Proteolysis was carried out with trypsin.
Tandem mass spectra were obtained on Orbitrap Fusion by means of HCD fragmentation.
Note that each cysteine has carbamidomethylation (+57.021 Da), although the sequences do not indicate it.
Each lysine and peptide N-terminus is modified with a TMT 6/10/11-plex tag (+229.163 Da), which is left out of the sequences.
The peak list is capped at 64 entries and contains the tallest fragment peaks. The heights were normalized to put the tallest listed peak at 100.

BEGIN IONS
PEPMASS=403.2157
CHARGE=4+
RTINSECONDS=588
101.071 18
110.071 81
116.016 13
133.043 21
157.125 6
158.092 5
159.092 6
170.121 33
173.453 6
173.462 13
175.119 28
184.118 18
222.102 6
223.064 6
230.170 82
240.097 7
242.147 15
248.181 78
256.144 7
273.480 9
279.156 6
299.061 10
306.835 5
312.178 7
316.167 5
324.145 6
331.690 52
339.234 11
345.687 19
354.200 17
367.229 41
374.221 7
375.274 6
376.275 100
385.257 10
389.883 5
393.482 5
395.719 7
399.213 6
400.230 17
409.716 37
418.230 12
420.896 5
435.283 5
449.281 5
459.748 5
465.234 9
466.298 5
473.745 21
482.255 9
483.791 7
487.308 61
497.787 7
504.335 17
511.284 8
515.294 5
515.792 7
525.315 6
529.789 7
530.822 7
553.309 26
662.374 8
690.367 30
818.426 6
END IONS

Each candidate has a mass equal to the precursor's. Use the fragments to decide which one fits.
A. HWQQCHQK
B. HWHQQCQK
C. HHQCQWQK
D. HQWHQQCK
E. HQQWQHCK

Option B, HWHQQCQK.

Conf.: secure, 99%
Annotated peaks: 376.275 [y1] | 230.170 [tag ion] | 110.071 [immonium H] | 487.308 [y2-NH3] | 367.229 [b1] | 409.716 [b4++] | 690.367 [b3] | 553.309 [b2] | 133.043 [immonium C(cam)] | 473.745 [b5++] | 345.687 [b3++] | 101.071 [immonium Q] | 184.118 [b1++] | 504.335 [y2] | 339.234 [a1] | 465.234 [b5-NH3++] | 273.480 [b4+++] | 662.374 [a3] | 324.145 [int WH] | 159.092 [immonium W] | 818.426 [b4] | 525.315 [a2] | 316.167 [b5+++]